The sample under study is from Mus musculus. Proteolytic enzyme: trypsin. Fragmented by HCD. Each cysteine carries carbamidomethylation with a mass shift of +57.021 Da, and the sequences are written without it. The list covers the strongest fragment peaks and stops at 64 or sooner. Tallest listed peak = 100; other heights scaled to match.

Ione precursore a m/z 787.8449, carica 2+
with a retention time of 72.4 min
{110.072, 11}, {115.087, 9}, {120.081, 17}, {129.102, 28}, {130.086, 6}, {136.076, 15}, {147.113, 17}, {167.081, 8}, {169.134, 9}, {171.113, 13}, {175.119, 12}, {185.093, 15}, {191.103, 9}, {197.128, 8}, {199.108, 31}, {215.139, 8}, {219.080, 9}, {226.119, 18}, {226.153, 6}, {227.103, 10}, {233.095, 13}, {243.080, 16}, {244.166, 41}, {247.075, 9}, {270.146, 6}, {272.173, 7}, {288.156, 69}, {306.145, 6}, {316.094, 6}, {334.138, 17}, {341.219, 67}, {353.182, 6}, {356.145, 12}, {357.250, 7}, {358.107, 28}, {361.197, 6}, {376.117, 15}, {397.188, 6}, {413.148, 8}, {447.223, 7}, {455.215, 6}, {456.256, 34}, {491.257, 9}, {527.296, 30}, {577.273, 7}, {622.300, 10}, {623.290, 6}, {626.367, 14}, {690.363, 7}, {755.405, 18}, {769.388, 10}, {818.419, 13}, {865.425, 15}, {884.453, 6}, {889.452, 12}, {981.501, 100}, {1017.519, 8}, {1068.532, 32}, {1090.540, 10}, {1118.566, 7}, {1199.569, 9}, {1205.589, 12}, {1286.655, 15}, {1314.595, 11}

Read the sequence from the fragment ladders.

The precursor at m/z 787.8449 with charge 2+ has a neutral mass of 1573.675 Da.

y series | from C-terminus | start H2O + H+ (19.018):
y1 175.119: +156.101 = R
y2 272.173: +97.054 = P
y4 456.256: +184.083 = a gap that may be P + S (this step gives no order)
y5 527.296: +71.040 = A
y6 626.367: +99.071 = V
y7 755.405: +129.038 = E
y8 884.453: +129.048 = E
y9 981.501: +97.048 = P
y10 1068.532: +87.031 = S
y11 1199.569: +131.037 = M
y12 1314.595: +115.026 = D
From the final y ion to the full peptide (MH+): 260.09 = a gap that may be E + M (this step gives no order)

Together the steps give [gap 260.09]DMSPEEVA[gap 184.083]PR, with each open stretch written as its mass.

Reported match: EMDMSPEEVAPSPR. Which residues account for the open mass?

260.09 Da is EM, whose residues add up to 260.083.
184.083 Da is PS, whose residues add up to 184.085.
Whole peptide: calculated 1573.675 Da, measured 1573.675.

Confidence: very high
Peak annotations: y1 = 175.119 | a2 = 233.095 | b2-H2O = 243.080 | y2 = 272.173 | APSP internal = 353.182 | PEE internal = 356.145 | b3-H2O = 358.107 | b3 = 376.117 | PEEV internal = 455.215 | y4 = 456.256 | y9^2 = 491.257 | y5 = 527.296 | y6 = 626.367 | y7 = 755.405 | y8 = 884.453 | y9 = 981.501 | y10 = 1068.532 | y11 = 1199.569 | y12 = 1314.595